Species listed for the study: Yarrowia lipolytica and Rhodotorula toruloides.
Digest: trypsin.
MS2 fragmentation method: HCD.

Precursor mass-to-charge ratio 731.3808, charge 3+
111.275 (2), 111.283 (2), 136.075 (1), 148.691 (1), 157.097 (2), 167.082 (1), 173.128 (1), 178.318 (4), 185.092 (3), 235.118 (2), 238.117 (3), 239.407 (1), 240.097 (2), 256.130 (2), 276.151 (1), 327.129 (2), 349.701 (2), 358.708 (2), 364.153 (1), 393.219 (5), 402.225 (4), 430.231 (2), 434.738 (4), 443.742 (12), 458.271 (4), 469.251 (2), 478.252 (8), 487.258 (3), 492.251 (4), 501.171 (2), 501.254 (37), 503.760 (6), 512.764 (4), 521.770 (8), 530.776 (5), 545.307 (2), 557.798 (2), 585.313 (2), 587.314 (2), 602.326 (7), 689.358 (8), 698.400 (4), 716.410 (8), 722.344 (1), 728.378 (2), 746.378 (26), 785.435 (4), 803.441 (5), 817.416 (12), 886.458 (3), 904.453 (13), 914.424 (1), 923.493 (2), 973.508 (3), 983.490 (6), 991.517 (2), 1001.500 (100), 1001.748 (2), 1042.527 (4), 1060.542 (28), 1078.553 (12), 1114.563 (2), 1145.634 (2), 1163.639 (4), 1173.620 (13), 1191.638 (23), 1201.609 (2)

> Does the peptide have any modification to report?
No, there is none to report.

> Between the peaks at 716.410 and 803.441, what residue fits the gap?
A residue mass of 87.032, that of serine (S), matches the observed gap of 87.031.

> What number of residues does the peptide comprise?
Its length is 23 residues.

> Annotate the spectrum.
458.271 → y4
545.307 → y5
602.326 → y6
689.358 → y7
746.378 → y8
817.416 → y9
904.453 → y10
1001.500 → y11
501.254 → y11²⁺
557.798 → y12²⁺
1201.609 → y13
235.118 → b2
716.410 → b7
358.708 → b7²⁺
803.441 → b8
402.225 → b8²⁺
991.517 → b10
1078.553 → b11
1191.638 → b12
983.490 → y11-H2O
492.251 → y11-H2O²⁺
886.458 → y19-H2O²⁺
585.313 → b6-H2O
698.400 → b7-H2O
349.701 → b7-H2O²⁺
785.435 → b8-H2O
393.219 → b8-H2O²⁺
443.742 → b9-H2O²⁺
973.508 → b10-H2O
487.258 → b10-H2O²⁺
1060.542 → b11-H2O
530.776 → b11-H2O²⁺
1173.620 → b12-H2O
587.314 → b12-H2O²⁺
1163.639 → a12
157.097 → internal PS-CO
167.082 → internal PS-H2O
185.092 → internal PS
238.117 → internal PSA-H2O
256.130 → internal PSA

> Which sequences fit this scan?
* HPPALSISTSSLPSAGSGSPVSR - 99%

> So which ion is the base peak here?
The ion y11 gives the peak at m/z 1001.500; it corresponds to the last 11 residues (PSAGSGSPVSR), charge 1+.

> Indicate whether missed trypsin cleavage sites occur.
None.

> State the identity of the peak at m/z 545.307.
You are looking at y5 at m/z 545.307, which corresponds to the last 5 residues (SPVSR), charge 1+.

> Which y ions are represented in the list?
y4, y5, y6, y7, y8, y9, y10, y11, y12 and y13.